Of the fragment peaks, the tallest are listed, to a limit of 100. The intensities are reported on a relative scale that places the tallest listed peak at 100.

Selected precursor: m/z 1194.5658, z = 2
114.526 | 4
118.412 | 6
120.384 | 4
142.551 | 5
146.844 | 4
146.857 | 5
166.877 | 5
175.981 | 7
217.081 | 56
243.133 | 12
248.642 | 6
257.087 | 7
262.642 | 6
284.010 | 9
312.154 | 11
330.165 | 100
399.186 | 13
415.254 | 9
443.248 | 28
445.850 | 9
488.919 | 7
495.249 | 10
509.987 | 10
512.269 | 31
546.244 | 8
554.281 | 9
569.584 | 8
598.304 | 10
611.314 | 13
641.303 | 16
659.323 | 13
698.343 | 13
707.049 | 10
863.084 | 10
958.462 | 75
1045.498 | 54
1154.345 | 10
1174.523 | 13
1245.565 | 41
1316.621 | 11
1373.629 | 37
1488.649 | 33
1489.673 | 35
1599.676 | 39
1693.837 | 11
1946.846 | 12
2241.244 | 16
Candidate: SEILESLQDGAAESPYSHLGGID (confidence 99%)
Calculated monoisotopic mass: 2387.1129 Da | Error: +1.8 ppm | Intensity explained: 68% | Backbone bonds with an ion: 13 of 22 | Taxon: Homo sapiens | Neutral mass: 2387.117 Da
Ion assignments: {"y6": 611.314, "y7 +S": 698.343, "y9 +PY": 958.462, "y10 +S": 1045.498, "y11 +E": 1174.523, "y12 +A": 1245.565, "y13 +A": 1316.621, "y14 +G": 1373.629, "y15 +D": 1488.649, "b2 +SE": 217.081, "b3 +I": 330.165, "b4 +L": 443.248, "b6 +ES": 659.323, "y16-NH3": 1599.676, "b3-H2O": 312.154, "b5-H2O": 554.281, "b6-H2O": 641.303, "a4": 415.254, "int. EI": 243.133}

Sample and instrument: The sample derives from Homo sapiens. Fragmentation | HCD.